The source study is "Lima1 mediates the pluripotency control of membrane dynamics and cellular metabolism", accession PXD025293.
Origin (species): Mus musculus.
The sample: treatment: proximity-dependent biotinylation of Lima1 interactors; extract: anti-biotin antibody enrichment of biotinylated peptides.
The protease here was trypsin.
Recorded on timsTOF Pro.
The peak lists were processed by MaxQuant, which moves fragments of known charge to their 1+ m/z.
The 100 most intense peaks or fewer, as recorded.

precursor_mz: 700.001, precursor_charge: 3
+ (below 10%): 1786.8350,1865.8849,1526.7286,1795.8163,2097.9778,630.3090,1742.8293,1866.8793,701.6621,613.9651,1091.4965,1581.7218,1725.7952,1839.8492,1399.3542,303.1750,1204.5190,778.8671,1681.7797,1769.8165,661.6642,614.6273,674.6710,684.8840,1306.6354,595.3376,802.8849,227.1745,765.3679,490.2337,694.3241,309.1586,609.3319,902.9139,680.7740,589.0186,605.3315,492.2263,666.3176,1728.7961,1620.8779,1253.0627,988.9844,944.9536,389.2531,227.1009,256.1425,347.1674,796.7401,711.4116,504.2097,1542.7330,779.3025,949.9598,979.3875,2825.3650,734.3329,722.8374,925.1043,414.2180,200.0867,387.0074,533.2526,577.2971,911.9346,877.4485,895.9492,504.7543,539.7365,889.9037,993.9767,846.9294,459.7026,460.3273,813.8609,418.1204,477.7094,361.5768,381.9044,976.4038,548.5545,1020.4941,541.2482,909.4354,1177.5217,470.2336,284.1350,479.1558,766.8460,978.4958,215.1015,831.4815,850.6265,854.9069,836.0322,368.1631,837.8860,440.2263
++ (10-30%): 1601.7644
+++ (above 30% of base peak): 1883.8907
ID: no confident match
Neutral mass: 2096.981 Da